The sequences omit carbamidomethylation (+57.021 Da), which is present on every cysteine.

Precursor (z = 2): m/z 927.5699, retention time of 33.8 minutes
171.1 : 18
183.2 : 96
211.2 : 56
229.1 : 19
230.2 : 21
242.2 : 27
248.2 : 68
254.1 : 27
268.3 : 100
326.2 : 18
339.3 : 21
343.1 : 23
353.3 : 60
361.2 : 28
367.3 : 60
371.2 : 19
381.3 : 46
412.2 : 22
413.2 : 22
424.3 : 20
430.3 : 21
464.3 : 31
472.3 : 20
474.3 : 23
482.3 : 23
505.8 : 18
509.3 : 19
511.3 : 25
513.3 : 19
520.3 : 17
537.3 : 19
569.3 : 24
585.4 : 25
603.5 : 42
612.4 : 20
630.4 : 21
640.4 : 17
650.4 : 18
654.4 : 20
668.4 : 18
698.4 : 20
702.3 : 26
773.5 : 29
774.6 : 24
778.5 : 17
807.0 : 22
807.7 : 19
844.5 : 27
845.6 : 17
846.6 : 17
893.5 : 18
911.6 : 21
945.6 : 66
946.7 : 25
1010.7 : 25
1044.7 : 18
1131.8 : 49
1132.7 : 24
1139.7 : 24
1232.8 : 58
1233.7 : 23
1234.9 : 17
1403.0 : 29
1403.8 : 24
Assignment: IKPLGLTSVTAAVELITK
ID confidence: 99%
Mods: none
Formula: C85H152N20O25
Theoretical neutral mass: 1853.1238 Da
Error: +0.8 ppm
Cleavages seen: 14 of 17
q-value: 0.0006
From protein: Small ribosomal subunit protein uS4c (rps4, P48270)
Position in protein: 198-215
Taxon: Chlamydomonas reinhardtii
Observed mass: 1853.125 Da
Matched peaks:
* 248.2 = y2
* 945.6 = y9
* 1232.8 = y12
* 1131.8 = y11
* 603.5 = y5
* 464.3 = y9-18^2
* 1403.0 = y14
* 773.5 = y7
* 361.2 = y3
* 242.2 = b2
* 844.5 = y8
* 946.7 = y9 isotope
* 1010.7 = b10
* 1403.8 = y14 isotope
* 1132.7 = y11 isotope
* 474.3 = y4
* 1233.7 = y12 isotope
* 807.0 = y16^2
* 339.3 = b3
* 230.2 = y2-18
* 509.3 = b5
* 1044.7 = y10
* 505.8 = b10^2
* 845.6 = y8 isotope

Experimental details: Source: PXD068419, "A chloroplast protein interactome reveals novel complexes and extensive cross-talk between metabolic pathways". The sample was obtained from Chlamydomonas reinhardtii. Enzyme: trypsin. The instrument in this experiment was Orbitrap Fusion Lumos. Expect fragment mass errors of up to 0.5 m/z.